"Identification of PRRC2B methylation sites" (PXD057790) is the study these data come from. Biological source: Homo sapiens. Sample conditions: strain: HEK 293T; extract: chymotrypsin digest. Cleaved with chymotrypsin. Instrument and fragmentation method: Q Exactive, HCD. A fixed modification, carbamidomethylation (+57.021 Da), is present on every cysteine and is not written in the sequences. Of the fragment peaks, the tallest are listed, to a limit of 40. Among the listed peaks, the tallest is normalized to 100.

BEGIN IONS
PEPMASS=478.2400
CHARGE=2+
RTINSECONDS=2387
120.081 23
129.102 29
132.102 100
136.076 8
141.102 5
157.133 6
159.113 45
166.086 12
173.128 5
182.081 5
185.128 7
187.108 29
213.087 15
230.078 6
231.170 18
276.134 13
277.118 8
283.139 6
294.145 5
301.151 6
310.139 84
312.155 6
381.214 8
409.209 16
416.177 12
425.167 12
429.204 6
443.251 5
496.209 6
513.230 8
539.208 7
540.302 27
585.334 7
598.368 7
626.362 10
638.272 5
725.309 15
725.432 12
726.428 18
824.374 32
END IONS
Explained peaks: 132.102 [y1+] | 231.170 [y2+] | 443.251 [y4+] | 540.302 [y5+] | 187.108 [b2+] | 301.151 [b3+] | 416.177 [b4+] | 513.230 [b5+] | 725.309 [b7+] | 824.374 [b8+] | 283.139 [b3-H2O+] | 496.209 [b5-NH3+] | 159.113 [a2+] | 213.087 [internal DP] | 230.078 [internal ND] | 310.139 [internal DPP] | 312.155 [internal PDV] | 409.209 [internal PPDV] | 425.167 [internal DPPD]
Best candidate: SVNDPPDVL, high
Mods: none
Chemical formula: C41H66N10O16
Monoisotopic mass: 954.4658 Da
Matched intensity: 69%
Bond coverage: 6 of 8
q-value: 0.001
Source protein: Interleukin enhancer-binding factor 3 (ILF3, Q12906)
Observed mass: 954.465 Da